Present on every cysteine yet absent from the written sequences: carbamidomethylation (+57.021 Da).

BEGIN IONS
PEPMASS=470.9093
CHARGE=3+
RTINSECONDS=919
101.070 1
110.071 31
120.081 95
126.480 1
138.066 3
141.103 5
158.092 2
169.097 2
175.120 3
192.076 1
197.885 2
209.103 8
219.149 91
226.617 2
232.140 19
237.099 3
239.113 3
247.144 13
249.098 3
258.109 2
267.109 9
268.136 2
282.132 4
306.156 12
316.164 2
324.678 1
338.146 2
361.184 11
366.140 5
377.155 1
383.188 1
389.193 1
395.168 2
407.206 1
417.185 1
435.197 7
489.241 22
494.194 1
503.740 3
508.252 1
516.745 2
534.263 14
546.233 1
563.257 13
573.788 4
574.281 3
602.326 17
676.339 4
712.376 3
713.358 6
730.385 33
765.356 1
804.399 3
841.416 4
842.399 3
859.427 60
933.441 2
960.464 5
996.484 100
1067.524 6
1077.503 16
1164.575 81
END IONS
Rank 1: FVPAHEQIQEGR [99%]
PTMs: none; Calculated monoisotopic mass: 1409.7052 Da; Intensity explained: 92%; Backbone bonds with an ion: 10 of 11; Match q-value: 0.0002; Source protein: Formate dehydrogenase (SMACR_02657, A0A8S9A2M9); Position in protein: 212-223; Organism: Sordaria macrospora; Specificity: one end was not made by the enzyme
Matched peaks: 996.48 -> y8, 120.08 -> imm F, 219.15 -> a2, 1164.58 -> y10, 859.43 -> y7, 730.39 -> y6, 110.07 -> imm H, 489.24 -> y4, 232.14 -> y2, 602.33 -> y5, 534.26 -> y9^2+, 563.26 -> int(PAHEQ), 247.14 -> b2, 306.16 -> int(PAH), 361.18 -> y3, 267.11 -> int(HE), 209.10 -> int(AH), 435.20 -> int(PAHE), 713.36 -> y6-NH3, 1067.52 -> y9, 141.10 -> int(PA-CO), 676.34 -> int(PAHEQI), 841.42 -> y7-H2O, 573.79 -> y10-H2O^2+, 249.10 -> int(HE-H2O), 712.38 -> y6-H2O, 175.12 -> y1, 574.28 -> y10-NH3^2+, 239.11 -> int(HE-CO), 842.40 -> y7-NH3, 338.15 -> int(AHE), 169.10 -> int(PA), 395.17 -> int(HEQ), 258.11 -> int(EQ), 158.09 -> y1-NH3, 377.16 -> int(HEQ-H2O), 508.25 -> int(HEQI), 101.07 -> imm Q

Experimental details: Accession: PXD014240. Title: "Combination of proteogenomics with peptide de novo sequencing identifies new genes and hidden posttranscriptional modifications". Organism: Sordaria macrospora. Experimental condition: strain: R19027 (wild type); genotype: wild type; genome: PRJNA391581; material: mycelium; time: 7 days; medium: BMM liquid medium; method: trypsin digestion, pH 8. Digested with trypsin.